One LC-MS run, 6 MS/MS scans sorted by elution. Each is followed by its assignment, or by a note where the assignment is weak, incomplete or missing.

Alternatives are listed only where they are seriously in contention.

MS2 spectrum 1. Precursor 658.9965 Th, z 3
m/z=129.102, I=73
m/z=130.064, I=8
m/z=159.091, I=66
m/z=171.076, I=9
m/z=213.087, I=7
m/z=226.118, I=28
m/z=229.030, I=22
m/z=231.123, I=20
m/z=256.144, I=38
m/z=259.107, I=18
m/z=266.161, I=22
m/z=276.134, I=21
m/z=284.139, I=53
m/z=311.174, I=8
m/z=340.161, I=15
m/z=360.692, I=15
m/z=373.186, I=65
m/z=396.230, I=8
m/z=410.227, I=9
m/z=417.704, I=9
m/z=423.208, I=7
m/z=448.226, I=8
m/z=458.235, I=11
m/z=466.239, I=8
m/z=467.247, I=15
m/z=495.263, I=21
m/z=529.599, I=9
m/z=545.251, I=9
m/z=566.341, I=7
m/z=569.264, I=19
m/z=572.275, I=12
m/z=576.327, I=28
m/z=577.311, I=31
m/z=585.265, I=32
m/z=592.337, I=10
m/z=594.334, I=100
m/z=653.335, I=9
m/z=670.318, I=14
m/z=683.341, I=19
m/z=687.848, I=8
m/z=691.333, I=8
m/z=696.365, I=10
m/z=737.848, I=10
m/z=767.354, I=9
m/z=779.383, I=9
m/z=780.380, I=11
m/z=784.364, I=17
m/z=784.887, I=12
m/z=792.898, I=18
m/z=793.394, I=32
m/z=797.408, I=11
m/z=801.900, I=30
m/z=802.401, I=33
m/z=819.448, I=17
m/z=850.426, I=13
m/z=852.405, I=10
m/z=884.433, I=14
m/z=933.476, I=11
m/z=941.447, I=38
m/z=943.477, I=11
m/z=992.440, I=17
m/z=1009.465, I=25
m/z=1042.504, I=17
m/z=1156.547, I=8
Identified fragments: 594.334 [b5]; 159.091 [imm(W)]; 373.186 [y3]; 284.139 [internal PW]; 256.144 [internal PW-CO]; 941.447 [y9]; 802.401 [b15++ isotope]; 585.265 [y5]; 793.394 [b15-NH3++]; 577.311 [b5-NH3]; 801.900 [b15++]; 226.118 [internal PQ]; 576.327 [b5-H2O]; 266.161 [b2]; 495.263 [b4]; 276.134 [y2]; 792.898 [b15-H2O++]; 819.448 [b7]; 1042.504 [y10]; 467.247 [b8++]; 340.161 [internal PQN]; 884.433 [y8]; 850.426 [b16++]; 943.477 [b17++]; 933.476 [b8]; 458.235 [b8-H2O++]; 410.227 [b7++]; 466.239 [internal HQTV]; 1156.547 [y11]; 691.333 [y13++]; 566.341 [a5]; 213.087 [internal PD]
Peptide matches:
1. KHQTVPQNTGGKNPDPWA (prob. 99%)
Precursor mass error: -1.6 ppm
Protein match: Serotransferrin (TF, P02787)
Order taken from the database: K1-H2, Q3-T4, P6-Q7, G11-N13, P14-D15

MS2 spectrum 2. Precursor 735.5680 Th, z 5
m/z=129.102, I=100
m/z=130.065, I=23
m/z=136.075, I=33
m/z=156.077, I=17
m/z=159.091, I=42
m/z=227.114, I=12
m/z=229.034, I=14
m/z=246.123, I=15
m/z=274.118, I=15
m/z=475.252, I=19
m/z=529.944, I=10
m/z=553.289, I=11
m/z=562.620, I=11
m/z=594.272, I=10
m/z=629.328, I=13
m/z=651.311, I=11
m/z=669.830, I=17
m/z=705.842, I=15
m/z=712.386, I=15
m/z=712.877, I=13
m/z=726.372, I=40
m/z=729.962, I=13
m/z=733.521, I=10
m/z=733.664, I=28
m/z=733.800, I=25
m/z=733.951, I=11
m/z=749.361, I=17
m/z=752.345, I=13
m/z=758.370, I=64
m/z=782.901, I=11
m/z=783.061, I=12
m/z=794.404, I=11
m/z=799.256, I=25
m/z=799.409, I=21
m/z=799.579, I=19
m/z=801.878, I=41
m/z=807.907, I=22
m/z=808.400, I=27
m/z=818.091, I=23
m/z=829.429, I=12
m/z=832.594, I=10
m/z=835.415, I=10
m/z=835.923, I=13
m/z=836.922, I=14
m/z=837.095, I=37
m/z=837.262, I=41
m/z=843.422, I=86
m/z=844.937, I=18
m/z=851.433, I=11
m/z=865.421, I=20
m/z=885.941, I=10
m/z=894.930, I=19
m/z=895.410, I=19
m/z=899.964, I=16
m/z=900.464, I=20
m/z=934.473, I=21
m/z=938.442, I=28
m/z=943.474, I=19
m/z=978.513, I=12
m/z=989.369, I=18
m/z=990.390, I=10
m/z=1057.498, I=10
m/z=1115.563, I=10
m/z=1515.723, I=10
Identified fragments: 843.422 [b17++]; 758.370 [y15++]; 159.091 [imm(W)]; 801.878 [y16++]; 726.372 [b15++]; 136.075 [imm(Y)]; 938.442 [y18++]; 807.907 [b16++]; 799.409 [b16-NH3++]; 934.473 [b19-H2O++]; 900.464 [b18++ isotope]; 865.421 [y9]; 894.930 [y17++]; 943.474 [b19++]; 669.830 [b14++]; 749.361 [y15-H2O++]; 899.964 [b18++]; 274.118 [internal SW]; 246.123 [internal SW-CO]; 752.345 [y8]; 629.328 [b19+++]; 978.513 [y10]; 651.311 [internal PDSTHL]; 562.620 [b17+++]; 1115.563 [y11]; 1515.723 [y15]; 594.272 [y6]
Peptide matches:
1. KVC(+57.02)ALGGSKAHDGGIYAISWSPDSTHLLSASGDKTS (prob. 90%)
Precursor mass error: +5.3 ppm
Protein match: WD repeat-containing protein 1 (WDR1, O75083)
Order taken from the database: K1-G14, P22-T25, S29-A30, S31-S36

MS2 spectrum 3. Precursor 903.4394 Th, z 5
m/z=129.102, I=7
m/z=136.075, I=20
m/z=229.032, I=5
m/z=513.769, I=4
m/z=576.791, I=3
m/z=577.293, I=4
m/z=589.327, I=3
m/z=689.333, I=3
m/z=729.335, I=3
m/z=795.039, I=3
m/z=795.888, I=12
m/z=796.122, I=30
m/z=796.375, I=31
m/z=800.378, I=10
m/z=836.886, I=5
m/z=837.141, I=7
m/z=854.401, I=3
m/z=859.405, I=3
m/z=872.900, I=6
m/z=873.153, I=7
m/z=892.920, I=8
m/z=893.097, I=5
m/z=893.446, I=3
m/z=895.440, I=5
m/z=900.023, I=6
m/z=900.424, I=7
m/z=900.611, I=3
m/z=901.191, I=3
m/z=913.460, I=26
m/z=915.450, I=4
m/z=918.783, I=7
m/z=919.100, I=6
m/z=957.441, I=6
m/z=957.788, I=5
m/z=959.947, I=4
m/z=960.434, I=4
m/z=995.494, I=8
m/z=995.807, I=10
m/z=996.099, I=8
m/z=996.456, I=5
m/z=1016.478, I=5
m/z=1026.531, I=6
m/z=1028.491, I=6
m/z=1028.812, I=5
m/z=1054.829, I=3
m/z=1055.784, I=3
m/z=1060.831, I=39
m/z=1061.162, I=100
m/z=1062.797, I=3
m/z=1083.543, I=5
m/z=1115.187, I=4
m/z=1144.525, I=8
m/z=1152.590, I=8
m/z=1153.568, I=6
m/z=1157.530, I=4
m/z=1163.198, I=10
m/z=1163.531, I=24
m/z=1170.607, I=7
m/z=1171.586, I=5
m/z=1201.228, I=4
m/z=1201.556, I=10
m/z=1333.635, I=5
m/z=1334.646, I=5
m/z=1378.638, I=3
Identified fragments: 1061.162 [y28+++ isotope]; 1060.831 [y28+++]; 913.460 [b8]; 1163.531 [y31+++ isotope]; 136.075 [imm(Y)]; 800.378 [b7]; 1163.198 [y31+++]; 1152.590 [b11-H2O]; 1170.607 [b11]; 918.783 [y24+++]; 900.424 [b17-NH3++]; 1028.491 [y27+++]; 900.023 [precursor-NH3^5]; 1153.568 [b11-NH3]; 1026.531 [b9]; 895.440 [b8-H2O]; 1083.543 [b10]; 1016.478 [y18++]; 1334.646 [b12 isotope]; 1333.635 [b12]; 996.456 [y8]; 1115.187 [y29+++]; 513.769 [b9++]; 577.293 [b11-NH3++]; 959.947 [y17++]; 576.791 [b11-H2O++]; 589.327 [y5]; 795.039 [b21+++]; 893.446 [y16-H2O++]; 729.335 [b6]
Peptide matches:
1. KLDQEDALLGSYPVDDGC(+57.02)RIHVIDHSGARLGEYEDVSRVE (prob. 90%)
Precursor mass error: -0.2 ppm
Protein match: Tubulin-folding cofactor B (TBCB, Q99426)
Order taken from the database: K1-D6, V14-D16, G17-H21, D24-E32, Y33-D35, V36-E40

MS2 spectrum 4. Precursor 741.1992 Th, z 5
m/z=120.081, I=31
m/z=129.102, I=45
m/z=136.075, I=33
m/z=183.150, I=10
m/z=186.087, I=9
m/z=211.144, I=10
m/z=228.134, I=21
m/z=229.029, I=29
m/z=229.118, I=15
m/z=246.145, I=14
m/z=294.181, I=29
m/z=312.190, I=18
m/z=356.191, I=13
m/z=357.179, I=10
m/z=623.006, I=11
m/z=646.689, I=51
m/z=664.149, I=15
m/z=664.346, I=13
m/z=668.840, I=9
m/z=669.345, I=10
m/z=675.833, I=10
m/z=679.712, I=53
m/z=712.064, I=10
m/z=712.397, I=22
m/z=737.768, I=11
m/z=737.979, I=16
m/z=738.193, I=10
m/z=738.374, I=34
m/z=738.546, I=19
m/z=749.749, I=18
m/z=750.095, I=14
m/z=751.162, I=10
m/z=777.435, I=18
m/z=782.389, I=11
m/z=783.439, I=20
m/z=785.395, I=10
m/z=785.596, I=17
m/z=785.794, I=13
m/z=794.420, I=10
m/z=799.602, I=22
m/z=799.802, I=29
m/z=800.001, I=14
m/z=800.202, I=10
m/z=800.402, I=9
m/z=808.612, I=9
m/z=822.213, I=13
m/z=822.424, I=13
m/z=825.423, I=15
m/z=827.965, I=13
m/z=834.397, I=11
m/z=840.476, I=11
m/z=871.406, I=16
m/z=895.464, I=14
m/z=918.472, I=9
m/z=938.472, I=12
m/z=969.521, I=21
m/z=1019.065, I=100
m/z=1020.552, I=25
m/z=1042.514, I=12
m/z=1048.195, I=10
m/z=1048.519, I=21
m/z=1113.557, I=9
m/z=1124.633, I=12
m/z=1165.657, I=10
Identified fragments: 1019.065 [b18++]; 679.712 [b18+++]; 646.689 [b17+++]; 136.075 [imm(Y)]; 120.081 [imm(F)]; 294.181 [internal PLT-H2O]; 712.397 [b19+++ isotope]; 228.134 [y2-H2O]; 969.521 [b17++]; 783.439 [b21+++]; 312.190 [internal PLT]; 749.749 [b20+++]; 229.118 [y2-NH3]; 246.145 [y2]; 356.191 [y3-H2O]; 623.006 [b16+++]; 357.179 [y3-NH3]; 1165.657 [b21-H2O++]; 712.064 [b19+++]
Peptide matches:
1. KEFAQIIKIGRTHTQDAVPLTLGQEFSGYVQQV (prob. 60%)

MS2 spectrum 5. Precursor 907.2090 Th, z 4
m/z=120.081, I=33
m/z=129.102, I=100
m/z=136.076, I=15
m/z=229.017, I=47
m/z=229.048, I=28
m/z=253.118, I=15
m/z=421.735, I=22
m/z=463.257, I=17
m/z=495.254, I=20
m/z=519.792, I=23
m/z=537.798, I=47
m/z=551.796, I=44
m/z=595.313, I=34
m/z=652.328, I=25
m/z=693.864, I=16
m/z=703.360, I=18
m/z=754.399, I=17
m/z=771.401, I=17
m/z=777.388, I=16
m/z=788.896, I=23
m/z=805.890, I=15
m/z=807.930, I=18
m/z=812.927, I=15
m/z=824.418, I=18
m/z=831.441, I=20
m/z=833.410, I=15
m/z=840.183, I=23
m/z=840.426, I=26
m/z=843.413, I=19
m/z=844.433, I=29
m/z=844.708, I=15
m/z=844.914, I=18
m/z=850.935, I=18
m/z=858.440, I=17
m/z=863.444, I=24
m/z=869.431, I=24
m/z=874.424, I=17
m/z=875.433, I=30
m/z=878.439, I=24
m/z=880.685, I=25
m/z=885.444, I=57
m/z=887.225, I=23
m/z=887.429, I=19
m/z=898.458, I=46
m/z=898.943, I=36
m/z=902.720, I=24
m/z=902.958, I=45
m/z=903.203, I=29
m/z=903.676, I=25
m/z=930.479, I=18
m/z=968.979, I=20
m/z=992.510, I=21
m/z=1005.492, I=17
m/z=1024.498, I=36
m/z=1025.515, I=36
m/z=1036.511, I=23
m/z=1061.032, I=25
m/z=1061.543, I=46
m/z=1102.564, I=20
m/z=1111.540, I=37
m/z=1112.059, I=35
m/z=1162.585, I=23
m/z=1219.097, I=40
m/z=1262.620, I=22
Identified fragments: 1061.543 [y18++ isotope]; 902.958 [precursor-NH3++++]; 551.796 [b9++]; 1219.097 [y21++]; 1111.540 [y19++]; 1024.498 [y8]; 1025.515 [y17++]; 595.313 [b10++]; 120.081 [imm(F)]; 903.203 [precursor-NH3++++ isotope]; 1061.032 [y18++]; 652.328 [b11++]; 902.720 [precursor-H2O++++]; 869.431 [y7-H2O]; 788.896 [b14++]; 1262.620 [y22++]; 421.735 [b7++]; 495.254 [b8++]; 1102.564 [b9]; 968.979 [y16++]; 887.429 [y7]; 824.418 [y13-H2O++]; 693.864 [b12-H2O++]; 833.410 [y13++]; 136.076 [imm(Y)]; 253.118 [y2]
Peptide matches:
1. KVQRAVC(+57.02)M(+15.99)LSNTTAIAEAWARLDHKFDLMYA (prob. 90%)
Precursor mass error: +1.8 ppm
Order taken from the database: K1-C7, A16-A18, W19-D23, K25-M29, Y30-A31

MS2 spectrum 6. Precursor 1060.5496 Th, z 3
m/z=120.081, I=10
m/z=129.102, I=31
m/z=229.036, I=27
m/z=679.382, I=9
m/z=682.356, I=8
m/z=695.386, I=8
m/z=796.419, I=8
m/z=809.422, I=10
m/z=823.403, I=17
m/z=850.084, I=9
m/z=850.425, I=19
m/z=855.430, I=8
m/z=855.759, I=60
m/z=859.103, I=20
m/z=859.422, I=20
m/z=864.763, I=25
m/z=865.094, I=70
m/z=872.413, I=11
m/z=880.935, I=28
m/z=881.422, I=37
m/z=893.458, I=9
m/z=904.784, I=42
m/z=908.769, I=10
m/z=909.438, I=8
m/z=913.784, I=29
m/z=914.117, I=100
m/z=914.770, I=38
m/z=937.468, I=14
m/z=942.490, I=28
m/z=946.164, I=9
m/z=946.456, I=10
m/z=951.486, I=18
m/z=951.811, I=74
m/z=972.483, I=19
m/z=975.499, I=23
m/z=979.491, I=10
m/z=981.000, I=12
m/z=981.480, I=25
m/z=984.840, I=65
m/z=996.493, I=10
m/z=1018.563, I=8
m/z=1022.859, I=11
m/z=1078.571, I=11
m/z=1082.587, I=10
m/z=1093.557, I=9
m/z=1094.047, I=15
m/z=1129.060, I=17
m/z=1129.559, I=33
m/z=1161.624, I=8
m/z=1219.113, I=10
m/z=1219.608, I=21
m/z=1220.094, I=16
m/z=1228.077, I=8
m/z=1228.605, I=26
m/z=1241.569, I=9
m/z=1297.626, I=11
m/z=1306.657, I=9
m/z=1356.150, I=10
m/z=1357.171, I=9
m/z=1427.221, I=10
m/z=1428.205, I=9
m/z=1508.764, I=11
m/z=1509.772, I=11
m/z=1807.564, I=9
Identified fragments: 1129.559 [b19++ isotope]; 880.935 [b14++]; 1219.608 [b21-NH3++]; 972.483 [b16-NH3++]; 1129.060 [b19++]; 823.403 [b13++]; 937.468 [b15++]; 981.000 [b16++]; 872.413 [b14-NH3++]; 1509.772 [b12 isotope]; 1508.764 [b12]; 1219.113 [b21-H2O++]; 120.081 [imm(F)]; 1093.557 [b18++]
Peptide matches:
1. KIIFEDDRC(+57.02)LAFHDISPQAPTHFLVIP (prob. 90%)
Precursor mass error: -0.1 ppm
Protein match: Adenosine 5'-monophosphoramidase HINT1 (HINT1, P49773)
Order taken from the database: K1-F12, P17-Q18, P20-P27

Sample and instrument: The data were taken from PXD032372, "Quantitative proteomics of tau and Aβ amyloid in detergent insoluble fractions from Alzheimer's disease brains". Species of origin: Homo sapiens. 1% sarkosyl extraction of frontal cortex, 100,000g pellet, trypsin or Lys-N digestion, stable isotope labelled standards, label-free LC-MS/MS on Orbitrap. Sample details: material: frontal cortex; clinical group: Alzheimer's disease. Protein digestion was performed with Lys-N. Mass spectrometer: Orbitrap Eclipse. Fragmentation method: HCD.